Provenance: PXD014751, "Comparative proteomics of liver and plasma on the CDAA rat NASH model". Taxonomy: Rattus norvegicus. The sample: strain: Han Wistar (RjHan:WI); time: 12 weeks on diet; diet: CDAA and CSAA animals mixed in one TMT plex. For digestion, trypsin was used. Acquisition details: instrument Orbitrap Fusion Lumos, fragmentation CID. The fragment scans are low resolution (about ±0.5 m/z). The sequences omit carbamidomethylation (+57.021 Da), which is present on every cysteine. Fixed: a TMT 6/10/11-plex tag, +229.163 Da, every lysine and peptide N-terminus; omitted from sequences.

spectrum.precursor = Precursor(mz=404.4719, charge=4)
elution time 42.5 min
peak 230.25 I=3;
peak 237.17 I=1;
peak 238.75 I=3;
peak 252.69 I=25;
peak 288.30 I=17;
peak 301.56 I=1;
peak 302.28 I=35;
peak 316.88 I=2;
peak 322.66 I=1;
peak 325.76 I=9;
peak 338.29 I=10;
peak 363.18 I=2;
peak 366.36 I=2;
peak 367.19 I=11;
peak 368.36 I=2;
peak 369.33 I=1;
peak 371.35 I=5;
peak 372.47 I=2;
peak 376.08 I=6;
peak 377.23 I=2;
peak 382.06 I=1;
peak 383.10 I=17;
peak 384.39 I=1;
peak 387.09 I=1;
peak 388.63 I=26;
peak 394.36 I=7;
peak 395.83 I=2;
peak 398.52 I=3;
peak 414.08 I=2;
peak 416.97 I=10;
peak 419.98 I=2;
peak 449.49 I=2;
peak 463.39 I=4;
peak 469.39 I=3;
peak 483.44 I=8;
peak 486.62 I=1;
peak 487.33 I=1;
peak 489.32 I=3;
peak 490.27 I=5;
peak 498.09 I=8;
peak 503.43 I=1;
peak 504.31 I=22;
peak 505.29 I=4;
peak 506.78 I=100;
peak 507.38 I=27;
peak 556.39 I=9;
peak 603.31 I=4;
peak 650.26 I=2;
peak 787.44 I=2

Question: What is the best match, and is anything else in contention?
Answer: HHVPQHCNK, very strong, 99%

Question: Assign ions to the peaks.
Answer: b2(2+) = 252.69; b3(2+) = 302.28; y3(2+) = 325.76; y6(3+) = 338.29; b1 = 367.19; b1 isotope = 368.36; y4(2+) = 394.36; y8(3+) = 416.97; b6(2+) = 483.44; y2 = 490.27; b2 = 504.31; b2 isotope = 505.29; y6(2+) = 506.78; y7(2+) = 556.39; b3 = 603.31; y3 = 650.26